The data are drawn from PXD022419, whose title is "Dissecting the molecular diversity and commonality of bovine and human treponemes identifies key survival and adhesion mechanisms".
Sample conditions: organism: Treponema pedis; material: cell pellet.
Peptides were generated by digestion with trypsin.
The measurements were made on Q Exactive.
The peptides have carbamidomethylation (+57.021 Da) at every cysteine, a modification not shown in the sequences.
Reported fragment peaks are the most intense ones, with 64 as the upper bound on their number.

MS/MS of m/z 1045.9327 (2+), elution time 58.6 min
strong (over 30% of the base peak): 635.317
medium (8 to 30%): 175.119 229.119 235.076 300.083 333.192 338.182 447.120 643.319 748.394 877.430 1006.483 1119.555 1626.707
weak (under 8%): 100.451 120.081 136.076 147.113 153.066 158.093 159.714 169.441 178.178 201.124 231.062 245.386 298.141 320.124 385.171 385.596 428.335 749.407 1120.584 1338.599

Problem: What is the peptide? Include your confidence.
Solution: DDSM[Oxidation]SSDSMLEELPAEYR
Certainty: fairly confident, 95%
Not ruled out: none close

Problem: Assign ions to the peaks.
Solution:
y1	175.119
y2	338.182
y5	635.317
y6	748.394
y7	877.430
y8	1006.483
y9	1119.555
y14	1626.707
b2	231.062
y1-NH3	158.093
b3-H2O	300.083
b4-H2O	447.120
int SM[Oxidation]	235.076
int PAE	298.141
immonium Y	136.076